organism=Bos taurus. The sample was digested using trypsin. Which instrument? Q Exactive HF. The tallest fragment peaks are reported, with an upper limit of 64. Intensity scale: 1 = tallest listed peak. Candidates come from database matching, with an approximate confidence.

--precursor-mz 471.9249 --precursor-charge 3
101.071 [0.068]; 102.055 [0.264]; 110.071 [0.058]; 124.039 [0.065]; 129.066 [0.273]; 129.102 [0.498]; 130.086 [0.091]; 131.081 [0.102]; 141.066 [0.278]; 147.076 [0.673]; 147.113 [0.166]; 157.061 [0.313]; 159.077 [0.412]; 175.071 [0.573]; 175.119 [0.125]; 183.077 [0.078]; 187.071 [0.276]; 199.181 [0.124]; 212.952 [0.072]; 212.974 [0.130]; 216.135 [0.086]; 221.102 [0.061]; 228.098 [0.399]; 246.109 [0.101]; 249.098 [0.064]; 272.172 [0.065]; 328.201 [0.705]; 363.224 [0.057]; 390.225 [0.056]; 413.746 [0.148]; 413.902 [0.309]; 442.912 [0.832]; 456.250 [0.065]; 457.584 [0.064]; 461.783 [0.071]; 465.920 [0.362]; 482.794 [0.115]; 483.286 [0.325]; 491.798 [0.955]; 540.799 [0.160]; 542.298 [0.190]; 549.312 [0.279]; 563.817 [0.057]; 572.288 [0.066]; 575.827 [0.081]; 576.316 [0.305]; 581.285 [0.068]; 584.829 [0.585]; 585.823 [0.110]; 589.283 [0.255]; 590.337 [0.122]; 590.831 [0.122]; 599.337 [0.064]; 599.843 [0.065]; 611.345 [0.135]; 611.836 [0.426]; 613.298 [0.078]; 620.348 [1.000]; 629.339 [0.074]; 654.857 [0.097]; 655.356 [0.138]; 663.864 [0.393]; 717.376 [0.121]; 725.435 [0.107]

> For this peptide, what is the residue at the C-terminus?
R = arginine.

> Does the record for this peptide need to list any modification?
The answer is no.

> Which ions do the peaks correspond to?
* 175.119 = y1 +R
* 272.172 = y2 +P
* 725.435 = y6
* 363.224 = y6²⁺
* 491.798 = y8²⁺ +TR
* 549.312 = y9²⁺ +D
* 584.829 = y10²⁺ +A
* 390.225 = y10³⁺
* 620.348 = y11²⁺ +A
* 413.902 = y11³⁺
* 663.864 = y12²⁺ +S
* 442.912 = y12³⁺
* 175.071 = b2 +SS
* 246.109 = b3 +A
* 482.794 = y8-H2O²⁺
* 483.286 = y8-NH3²⁺
* 540.799 = y9-NH3²⁺
* 575.827 = y10-H2O²⁺
* 576.316 = y10-NH3²⁺
* 611.345 = y11-H2O²⁺
* 611.836 = y11-NH3²⁺
* 654.857 = y12-H2O²⁺
* 655.356 = y12-NH3²⁺
* 157.061 = b2-H2O
* 228.098 = b3-H2O
* 147.076 = a2
* 465.920 = prec-H2O³⁺
* 131.081 = internal SA-CO
* 141.066 = internal SA-H2O
* 159.077 = internal SA
* 187.071 = internal AD

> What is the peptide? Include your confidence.
SSAADTRPTVRPR (confidence 99%)